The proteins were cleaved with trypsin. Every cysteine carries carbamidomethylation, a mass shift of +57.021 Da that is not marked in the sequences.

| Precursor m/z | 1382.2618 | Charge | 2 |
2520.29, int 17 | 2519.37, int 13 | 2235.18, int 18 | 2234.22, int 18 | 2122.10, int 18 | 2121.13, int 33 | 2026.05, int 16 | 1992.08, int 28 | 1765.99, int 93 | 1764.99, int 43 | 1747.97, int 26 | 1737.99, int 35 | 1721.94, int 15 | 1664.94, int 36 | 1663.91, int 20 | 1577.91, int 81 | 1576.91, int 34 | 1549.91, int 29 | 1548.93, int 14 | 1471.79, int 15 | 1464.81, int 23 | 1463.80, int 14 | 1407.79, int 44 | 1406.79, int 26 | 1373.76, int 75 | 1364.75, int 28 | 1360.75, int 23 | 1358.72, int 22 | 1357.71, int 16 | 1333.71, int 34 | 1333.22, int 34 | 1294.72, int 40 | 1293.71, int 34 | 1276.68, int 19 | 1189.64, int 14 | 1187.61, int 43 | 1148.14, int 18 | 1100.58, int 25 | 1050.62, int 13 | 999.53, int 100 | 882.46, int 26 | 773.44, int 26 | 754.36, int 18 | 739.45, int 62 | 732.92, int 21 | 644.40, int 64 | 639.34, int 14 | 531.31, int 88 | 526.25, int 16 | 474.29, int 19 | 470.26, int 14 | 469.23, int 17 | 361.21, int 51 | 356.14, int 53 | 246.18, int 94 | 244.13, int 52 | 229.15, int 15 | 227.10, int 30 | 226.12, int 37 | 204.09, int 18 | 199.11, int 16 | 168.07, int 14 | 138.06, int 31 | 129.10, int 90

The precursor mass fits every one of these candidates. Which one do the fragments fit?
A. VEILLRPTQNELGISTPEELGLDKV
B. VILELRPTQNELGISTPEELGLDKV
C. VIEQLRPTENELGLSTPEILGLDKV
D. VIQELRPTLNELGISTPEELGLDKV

The answer is D. Looking at matched b and y ions, we get 17 for A, 17 for B, 7 for C and 19 for D.

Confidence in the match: high
Fragment annotation:
199.11	internal-PT
227.10	internal-PE
229.15	y(2)-NH3
244.13	internal-DK
246.18	y(2)
356.14	internal-PEE
361.21	y(3)
469.23	internal-PEEL
470.26	b(4)
474.29	y(4)
526.25	internal-PEELG
531.31	y(5)
644.40	y(6)
739.45	b(6)
773.44	y(7)
999.53	y(9)
1050.62	b(9)
1100.58	y(10)
1187.61	y(11)
1276.68	b(11)-NH3
1293.71	b(11)
1294.72	b(11) iso1
1357.71	y(13)
1358.72	y(13) iso1
1373.76	precursor-NH3^2+
1406.79	b(12)
1463.80	b(13)
1464.81	b(13) iso1
1576.91	b(14)
1663.91	b(15)
1747.97	b(16)-NH3
1764.99	b(16)